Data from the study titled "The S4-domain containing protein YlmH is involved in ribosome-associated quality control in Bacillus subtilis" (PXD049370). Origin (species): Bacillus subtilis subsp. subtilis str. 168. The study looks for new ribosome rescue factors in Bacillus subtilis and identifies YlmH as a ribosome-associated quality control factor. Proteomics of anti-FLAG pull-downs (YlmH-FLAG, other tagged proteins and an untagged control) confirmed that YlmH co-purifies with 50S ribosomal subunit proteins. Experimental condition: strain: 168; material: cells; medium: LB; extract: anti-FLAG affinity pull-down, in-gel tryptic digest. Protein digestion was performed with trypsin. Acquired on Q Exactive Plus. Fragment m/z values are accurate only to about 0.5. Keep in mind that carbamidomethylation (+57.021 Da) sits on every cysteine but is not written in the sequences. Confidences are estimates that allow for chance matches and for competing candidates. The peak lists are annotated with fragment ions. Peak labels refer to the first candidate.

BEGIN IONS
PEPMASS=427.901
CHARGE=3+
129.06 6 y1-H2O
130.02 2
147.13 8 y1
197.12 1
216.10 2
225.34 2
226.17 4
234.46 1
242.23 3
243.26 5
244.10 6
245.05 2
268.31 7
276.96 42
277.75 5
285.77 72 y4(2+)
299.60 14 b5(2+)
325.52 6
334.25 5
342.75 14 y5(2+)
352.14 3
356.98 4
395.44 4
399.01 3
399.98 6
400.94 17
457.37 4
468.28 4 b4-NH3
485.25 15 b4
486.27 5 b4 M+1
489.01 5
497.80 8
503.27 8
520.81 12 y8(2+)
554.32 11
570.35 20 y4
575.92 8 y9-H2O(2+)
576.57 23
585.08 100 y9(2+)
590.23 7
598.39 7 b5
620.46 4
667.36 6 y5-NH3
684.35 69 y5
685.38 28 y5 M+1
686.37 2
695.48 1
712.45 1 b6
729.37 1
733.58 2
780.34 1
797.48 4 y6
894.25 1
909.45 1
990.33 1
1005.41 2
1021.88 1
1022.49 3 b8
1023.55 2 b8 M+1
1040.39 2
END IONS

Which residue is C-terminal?
Residue: lysine (K).

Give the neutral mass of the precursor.
Computed: 1280.681 Da. Method: (m/z − 1.00728) × 3.

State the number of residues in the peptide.
Peptide length = 10 residues.

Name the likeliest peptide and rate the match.
IKNEINM[+15.9949]YIK [0.99]

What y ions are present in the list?
y1, y4, y5, y6, y8 and y9.